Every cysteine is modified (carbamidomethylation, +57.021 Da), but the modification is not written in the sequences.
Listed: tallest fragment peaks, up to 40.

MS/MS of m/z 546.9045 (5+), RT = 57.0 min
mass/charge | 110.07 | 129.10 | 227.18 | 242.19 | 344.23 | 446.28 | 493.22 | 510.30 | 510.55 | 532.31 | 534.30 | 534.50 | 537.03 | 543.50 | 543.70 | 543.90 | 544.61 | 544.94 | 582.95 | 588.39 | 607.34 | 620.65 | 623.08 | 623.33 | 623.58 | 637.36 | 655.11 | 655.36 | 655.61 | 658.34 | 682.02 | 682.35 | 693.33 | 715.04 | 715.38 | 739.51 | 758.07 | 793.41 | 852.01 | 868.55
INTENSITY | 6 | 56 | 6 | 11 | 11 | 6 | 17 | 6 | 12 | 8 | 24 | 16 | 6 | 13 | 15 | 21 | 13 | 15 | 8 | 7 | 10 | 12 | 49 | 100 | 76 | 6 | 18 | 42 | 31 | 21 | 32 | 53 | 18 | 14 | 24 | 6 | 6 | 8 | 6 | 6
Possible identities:
- LKAFKVALLDVFREAHAQSIGM[+15.9949]NR, probability 0.90
Modifications: oxidation on M22; Matched intensity: 37%; Bond coverage: 9 of 23; Protein match: DNA replication licensing factor MCM3 (MCM3, P25205); Residues: 744-767; Organism: Homo sapiens; Precursor neutral mass: 2729.486 Da
Ion assignments: 682.35 -> y18 3+ isotope | 682.02 -> y18 3+ | 715.38 -> y19 3+ isotope | 543.90 -> parent-NH3 5+ 2nd isotope | 658.34 -> y17 3+ | 693.33 -> y6 | 493.22 -> y4 | 543.70 -> parent-NH3 5+ isotope | 715.04 -> y19 3+ | 543.50 -> parent-NH3 5+ | 544.61 -> y14 3+ | 620.65 -> y16 3+ | 242.19 -> b2 | 344.23 -> b6 2+ | 582.95 -> y15 3+ | 588.39 -> b5 | 446.28 -> AFKV internal | 110.07 -> immonium H

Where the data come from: This one is from Homo sapiens. The digest was prepared with trypsin. Precursor fragmentation: HCD.